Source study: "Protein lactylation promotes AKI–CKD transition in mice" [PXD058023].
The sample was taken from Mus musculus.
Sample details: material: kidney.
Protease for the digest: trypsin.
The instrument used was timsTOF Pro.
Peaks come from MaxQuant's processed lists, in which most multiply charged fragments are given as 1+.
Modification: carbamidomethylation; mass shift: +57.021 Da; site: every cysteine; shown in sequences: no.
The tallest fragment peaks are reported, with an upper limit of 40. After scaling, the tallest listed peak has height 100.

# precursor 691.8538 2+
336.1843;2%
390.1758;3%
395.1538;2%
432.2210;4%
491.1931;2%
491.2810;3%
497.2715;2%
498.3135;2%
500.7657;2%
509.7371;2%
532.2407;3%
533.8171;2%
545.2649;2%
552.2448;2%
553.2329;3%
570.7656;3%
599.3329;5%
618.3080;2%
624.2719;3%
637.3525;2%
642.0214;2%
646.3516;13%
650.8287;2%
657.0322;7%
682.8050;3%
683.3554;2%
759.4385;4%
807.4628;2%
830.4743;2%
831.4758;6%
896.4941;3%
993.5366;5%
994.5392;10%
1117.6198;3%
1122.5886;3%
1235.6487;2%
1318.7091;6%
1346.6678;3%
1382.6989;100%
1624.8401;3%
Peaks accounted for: 390.1758 = b(3), 432.2210 = y(3), 497.2715 = y(7)^2+, 553.2329 = b(4), 624.2719 = b(5), 646.3516 = y(4), 759.4385 = y(5), 830.4743 = y(6), 993.5366 = y(7), 1122.5886 = y(8), 1382.6989 = parent
Best candidate: M[Oxidation]LEYALK[hydroxyisobutyryl]QER (good)
Calculated monoisotopic mass: 1381.6912 Da | Mass error: +1.4 ppm | Explained intensity: 61% | Bond coverage: 6 of 9 | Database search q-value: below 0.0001 | Measured neutral mass: 1381.693 Da | Residues whose order the peaks leave open: M1-L2, Q8-R10